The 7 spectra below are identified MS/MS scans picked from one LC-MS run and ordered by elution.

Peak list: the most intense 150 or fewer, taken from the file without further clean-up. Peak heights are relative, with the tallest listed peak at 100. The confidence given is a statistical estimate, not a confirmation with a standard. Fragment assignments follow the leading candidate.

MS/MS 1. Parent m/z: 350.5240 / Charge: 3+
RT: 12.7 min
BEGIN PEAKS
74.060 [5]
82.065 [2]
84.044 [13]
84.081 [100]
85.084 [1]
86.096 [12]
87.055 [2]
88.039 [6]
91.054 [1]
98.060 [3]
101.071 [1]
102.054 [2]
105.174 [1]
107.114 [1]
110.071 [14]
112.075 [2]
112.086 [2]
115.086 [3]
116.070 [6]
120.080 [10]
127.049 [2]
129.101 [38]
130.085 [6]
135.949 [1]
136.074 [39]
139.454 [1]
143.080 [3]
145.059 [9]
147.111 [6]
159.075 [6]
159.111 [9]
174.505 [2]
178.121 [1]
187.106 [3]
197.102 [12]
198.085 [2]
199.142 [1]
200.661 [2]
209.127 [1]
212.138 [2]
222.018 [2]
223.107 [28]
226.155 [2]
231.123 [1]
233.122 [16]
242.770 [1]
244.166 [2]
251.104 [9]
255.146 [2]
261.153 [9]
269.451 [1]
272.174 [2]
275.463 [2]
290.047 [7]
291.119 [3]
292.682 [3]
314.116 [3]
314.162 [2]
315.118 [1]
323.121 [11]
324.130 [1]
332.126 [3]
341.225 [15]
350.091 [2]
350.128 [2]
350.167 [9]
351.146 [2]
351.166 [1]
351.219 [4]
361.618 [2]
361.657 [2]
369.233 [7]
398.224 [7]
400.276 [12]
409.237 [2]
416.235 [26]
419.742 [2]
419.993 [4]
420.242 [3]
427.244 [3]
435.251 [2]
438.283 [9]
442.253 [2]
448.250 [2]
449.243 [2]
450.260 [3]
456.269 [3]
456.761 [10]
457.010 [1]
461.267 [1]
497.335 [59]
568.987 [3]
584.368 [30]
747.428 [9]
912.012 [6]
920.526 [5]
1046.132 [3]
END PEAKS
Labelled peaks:
y1+ +K 147.111
y1++ 74.060
y3+ +PR 400.276
y4+ +P 497.335
y5+ +S 584.368
y5++ 292.682
y6+ +Y 747.428
b2+ +GS 145.059
y1-H2O+ 129.101
y1-NH3+ 130.085
b2-H2O+ 127.049
b3-H2O+ 198.085
int. PPR 351.219
immonium K-NH3 84.081
immonium R-NH3 112.086
immonium Y 136.074
immonium K-NH3 isotope 85.084
Top candidate: GSASYSPPRK (99%)
PTMs: none
Chemical formula: C45H72N14O15
Matched intensity: 47%
Organism: Homo sapiens

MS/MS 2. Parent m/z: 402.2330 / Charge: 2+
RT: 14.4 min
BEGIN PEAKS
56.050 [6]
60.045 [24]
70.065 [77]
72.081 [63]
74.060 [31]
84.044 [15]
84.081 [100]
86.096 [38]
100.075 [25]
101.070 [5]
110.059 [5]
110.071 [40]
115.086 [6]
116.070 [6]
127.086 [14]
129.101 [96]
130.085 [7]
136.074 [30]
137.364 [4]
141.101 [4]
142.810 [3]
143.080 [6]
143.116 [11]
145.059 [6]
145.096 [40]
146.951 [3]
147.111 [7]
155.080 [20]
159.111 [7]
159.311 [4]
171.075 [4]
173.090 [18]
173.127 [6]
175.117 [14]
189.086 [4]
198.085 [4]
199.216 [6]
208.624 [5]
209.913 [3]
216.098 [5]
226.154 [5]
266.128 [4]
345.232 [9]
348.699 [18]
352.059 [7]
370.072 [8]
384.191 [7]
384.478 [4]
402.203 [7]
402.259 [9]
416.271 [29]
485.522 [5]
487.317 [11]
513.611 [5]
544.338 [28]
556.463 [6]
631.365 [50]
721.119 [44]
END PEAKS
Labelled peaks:
y1+ +R 175.117
y3+ +GL 345.232
y4+ +A 416.271
y5+ +A 487.317
y6+ +G 544.338
y7+ +S 631.365
b2+ +AT 173.090
b2-H2O+ 155.080
a2+ 145.096
immonium S 60.045
immonium T 74.060
immonium L/I 86.096
Top candidate: ATSGAAGLR (99%)
PTMs: none
Chemical formula: C32H58N12O12
Matched intensity: 30%
Organism: Homo sapiens

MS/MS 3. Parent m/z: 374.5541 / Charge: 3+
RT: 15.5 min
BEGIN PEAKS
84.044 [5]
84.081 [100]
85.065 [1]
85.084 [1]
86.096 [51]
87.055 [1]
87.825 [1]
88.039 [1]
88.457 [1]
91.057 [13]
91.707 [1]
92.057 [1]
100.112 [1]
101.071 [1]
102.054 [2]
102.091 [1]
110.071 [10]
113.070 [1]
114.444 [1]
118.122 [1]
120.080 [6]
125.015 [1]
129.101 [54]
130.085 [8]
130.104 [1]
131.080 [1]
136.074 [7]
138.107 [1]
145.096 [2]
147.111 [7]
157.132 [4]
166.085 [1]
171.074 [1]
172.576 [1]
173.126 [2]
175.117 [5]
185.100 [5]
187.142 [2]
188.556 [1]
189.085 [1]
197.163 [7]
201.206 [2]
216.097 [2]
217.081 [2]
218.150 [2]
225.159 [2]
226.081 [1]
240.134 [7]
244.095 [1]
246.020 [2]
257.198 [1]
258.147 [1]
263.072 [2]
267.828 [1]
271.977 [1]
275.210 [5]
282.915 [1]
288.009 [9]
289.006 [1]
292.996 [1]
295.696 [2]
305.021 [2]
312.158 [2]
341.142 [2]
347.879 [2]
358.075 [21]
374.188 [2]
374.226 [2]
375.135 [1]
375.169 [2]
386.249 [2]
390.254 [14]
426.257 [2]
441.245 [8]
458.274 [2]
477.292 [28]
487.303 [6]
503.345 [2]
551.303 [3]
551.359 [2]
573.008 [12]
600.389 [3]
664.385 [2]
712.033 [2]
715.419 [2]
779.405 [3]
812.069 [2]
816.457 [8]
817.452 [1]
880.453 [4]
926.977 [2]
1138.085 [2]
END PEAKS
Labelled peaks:
y1+ +K 147.111
y2+ +K 275.210
y2++ 138.107
y4+ +M[Oxidation]E 551.303
y5+ +L 664.385
y6+ +D 779.405
y7+ +T 880.453
b4+ 458.274
y1-H2O+ 129.101
y1-NH3+ 130.085
y2-H2O+ 257.198
y3-H2O+ 386.249
y7-CH4SO+ 816.457
b2-NH3+ 225.159
b4-NH3+ 441.245
immonium E-H2O 84.044
immonium K-NH3 84.081
immonium L/I 86.096
immonium D 88.039
immonium E 102.054
immonium K-NH3 isotope 85.084
y1-H2O+ isotope 130.104
y7-CH4SO+ isotope 817.452
Top candidate: KITDLM[Oxidation]EKK (99%)
PTMs: oxidation on M6
Chemical formula: C48H88N12O16S
Matched intensity: 53%
Organism: Homo sapiens

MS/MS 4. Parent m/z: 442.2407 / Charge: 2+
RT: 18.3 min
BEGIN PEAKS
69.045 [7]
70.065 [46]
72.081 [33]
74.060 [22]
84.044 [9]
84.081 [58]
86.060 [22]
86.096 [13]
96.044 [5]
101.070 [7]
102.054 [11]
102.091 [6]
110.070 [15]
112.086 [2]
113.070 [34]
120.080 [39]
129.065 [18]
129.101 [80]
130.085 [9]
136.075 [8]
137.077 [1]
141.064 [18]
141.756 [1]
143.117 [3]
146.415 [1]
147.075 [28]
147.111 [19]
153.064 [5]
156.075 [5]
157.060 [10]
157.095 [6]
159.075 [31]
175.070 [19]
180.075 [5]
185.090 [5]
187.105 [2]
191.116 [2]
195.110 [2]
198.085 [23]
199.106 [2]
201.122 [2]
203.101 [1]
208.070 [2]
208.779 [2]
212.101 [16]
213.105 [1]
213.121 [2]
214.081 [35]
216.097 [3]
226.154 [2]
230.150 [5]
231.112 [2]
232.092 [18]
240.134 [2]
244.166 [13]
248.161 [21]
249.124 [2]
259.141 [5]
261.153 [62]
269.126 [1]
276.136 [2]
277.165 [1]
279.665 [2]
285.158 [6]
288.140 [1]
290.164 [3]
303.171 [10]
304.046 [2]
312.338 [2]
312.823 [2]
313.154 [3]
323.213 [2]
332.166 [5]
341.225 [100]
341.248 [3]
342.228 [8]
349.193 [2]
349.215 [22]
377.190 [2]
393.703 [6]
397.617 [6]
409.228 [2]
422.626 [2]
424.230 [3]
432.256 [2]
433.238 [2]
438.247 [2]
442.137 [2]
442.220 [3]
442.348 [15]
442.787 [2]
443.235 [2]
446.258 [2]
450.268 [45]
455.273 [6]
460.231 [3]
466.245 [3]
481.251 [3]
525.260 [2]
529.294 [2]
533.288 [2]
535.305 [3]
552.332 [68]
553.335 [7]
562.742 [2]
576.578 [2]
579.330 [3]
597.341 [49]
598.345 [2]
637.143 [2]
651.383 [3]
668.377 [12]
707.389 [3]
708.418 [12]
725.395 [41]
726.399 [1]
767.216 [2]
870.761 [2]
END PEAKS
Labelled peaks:
y1+ +K 147.111
y2+ +T 248.161
y3+ +T 349.215
y4+ +T 450.268
y5+ +F 597.341
y6+ +A 668.377
y7+ +G 725.395
b2+ +GT 159.075
b3+ +G 216.097
y1-H2O+ 129.101
y1-NH3+ 130.085
y2-H2O+ 230.150
y4-H2O+ 432.256
y5-H2O+ 579.330
y5-H2O++ 290.164
y7-H2O+ 707.389
b2-H2O+ 141.064
b3-H2O+ 198.085
b4-H2O+ 269.126
prec-H2O++ 433.238
int. GAF 276.136
int. TGAF 377.190
immonium T 74.060
immonium K-NH3 84.081
immonium F 120.080
y5+ isotope 598.345
y7+ isotope 726.399
Top candidate: GTGAFTTTK (99%)
PTMs: none
Chemical formula: C38H62N10O14
Matched intensity: 39%
Organism: Homo sapiens

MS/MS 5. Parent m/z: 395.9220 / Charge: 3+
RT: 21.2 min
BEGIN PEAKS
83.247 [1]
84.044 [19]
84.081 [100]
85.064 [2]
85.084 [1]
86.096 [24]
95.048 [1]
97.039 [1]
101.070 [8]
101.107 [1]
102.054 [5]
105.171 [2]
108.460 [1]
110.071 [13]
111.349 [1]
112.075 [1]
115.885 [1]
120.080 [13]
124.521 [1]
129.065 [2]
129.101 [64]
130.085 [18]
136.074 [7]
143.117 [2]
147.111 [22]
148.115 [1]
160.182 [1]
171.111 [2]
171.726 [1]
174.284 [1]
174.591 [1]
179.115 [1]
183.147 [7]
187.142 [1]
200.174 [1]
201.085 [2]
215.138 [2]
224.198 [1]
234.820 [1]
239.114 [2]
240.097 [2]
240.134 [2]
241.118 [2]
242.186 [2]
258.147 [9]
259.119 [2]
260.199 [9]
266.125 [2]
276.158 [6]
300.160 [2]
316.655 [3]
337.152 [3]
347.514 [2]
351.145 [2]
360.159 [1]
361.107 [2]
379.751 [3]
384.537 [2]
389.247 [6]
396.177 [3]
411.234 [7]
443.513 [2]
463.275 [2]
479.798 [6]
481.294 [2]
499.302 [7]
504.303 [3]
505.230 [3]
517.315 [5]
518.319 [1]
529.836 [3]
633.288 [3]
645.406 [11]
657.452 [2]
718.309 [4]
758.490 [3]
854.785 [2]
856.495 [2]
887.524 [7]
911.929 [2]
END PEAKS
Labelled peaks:
y1+ +K 147.111
y2+ +L 260.199
y3+ +E 389.247
y4+ +Q 517.315
y5+ +K 645.406
y6+ +L 758.490
y6++ 379.751
y7+ +E 887.524
y8++ +A 479.798
y1-H2O+ 129.101
y1-NH3+ 130.085
y4-H2O+ 499.302
b4-NH3+ 411.234
a1+ 101.107
a2+ 200.174
int. VAE 300.160
immonium E-H2O 84.044
immonium K-NH3 84.081
immonium L/I 86.096
immonium Q 101.070
immonium E 102.054
immonium K-NH3 isotope 85.084
y1+ isotope 148.115
y4+ isotope 518.319
Top candidate: KVAELKQELK (99%)
PTMs: none
Chemical formula: C53H96N14O16
Matched intensity: 69%
Organism: Homo sapiens

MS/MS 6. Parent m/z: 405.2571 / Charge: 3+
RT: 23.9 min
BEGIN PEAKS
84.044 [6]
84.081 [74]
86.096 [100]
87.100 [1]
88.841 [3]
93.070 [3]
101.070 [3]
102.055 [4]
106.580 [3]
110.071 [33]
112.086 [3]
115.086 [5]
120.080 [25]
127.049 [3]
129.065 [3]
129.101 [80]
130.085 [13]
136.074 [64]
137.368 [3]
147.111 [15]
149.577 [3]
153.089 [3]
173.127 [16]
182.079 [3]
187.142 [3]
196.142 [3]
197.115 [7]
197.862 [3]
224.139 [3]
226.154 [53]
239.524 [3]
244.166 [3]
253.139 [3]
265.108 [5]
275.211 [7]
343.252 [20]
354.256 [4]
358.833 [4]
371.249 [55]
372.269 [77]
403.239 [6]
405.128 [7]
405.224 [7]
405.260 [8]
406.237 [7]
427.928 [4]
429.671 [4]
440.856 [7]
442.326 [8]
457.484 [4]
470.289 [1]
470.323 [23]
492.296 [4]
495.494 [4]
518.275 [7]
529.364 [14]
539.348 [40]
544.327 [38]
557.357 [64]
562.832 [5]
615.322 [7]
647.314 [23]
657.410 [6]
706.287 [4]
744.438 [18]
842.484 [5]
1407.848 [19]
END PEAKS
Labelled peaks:
y1+ +K 147.111
y2+ +K 275.211
y3+ +P 372.269
y5+ +GD 544.327
y6+ +I 657.410
y7+ +S 744.438
b3+ +RTI 371.249
b4+ +V 470.323
b5+ +S 557.357
b8+ +IGD 842.484
b9++ +P 470.289
y1-NH3+ 130.085
y3-H2O+ 354.256
b5-H2O+ 539.348
a3+ 343.252
a4+ 442.326
a5+ 529.364
prec+++ 405.260
immonium K-NH3 84.081
immonium L/I 86.096
immonium R-NH3 112.086
immonium L/I isotope 87.100
Top candidate: RTIVSIGDPKK (99%)
PTMs: none
Chemical formula: C53H96N16O16
Matched intensity: 56%
Organism: Homo sapiens

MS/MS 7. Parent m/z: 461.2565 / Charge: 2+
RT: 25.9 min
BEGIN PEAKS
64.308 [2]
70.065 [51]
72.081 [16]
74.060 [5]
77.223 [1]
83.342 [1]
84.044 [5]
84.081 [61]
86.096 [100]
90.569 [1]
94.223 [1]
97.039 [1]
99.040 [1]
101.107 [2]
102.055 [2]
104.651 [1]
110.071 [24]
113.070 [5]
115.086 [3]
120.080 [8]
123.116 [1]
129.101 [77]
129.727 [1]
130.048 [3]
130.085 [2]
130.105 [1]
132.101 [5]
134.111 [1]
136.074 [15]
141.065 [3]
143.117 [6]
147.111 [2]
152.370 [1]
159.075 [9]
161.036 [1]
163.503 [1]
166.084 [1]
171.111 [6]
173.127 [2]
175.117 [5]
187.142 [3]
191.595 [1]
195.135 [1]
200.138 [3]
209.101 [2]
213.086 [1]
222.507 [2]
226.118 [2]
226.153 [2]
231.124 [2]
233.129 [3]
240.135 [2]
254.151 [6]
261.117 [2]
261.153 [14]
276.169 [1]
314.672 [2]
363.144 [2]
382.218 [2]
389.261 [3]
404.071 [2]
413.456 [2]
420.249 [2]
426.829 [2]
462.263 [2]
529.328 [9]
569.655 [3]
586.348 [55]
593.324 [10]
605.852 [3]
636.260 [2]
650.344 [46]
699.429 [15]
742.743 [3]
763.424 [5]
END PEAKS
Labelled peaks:
y1+ +R 175.117
y2+ +T 276.169
y3+ +L 389.261
y5+ +GM[Oxidation] 593.324
y6+ +G 650.344
y7+ +L 763.424
y7++ 382.218
b2+ +GT 159.075
y6-CH4SO+ 586.348
y7-CH4SO+ 699.429
b2-H2O+ 141.065
b3-H2O+ 254.151
immonium T 74.060
immonium L/I 86.096
Top candidate: GTLGGM[Oxidation]LTR (99%)
PTMs: oxidation on M6
Chemical formula: C37H68N12O13S
Matched intensity: 41%
Organism: Homo sapiens

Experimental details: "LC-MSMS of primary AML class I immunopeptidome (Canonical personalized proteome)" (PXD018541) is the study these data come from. Biological source: Homo sapiens. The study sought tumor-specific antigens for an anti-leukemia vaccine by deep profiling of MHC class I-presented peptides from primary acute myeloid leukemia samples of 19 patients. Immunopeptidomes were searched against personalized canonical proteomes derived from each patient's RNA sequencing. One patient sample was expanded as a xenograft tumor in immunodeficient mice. The sample: material: leukemic blasts; clinical group: acute myeloid leukemia; extract: MHC class I peptides. The peptides under study were measured in the absence of a protease digestion step. The peptides were measured on Q Exactive HF.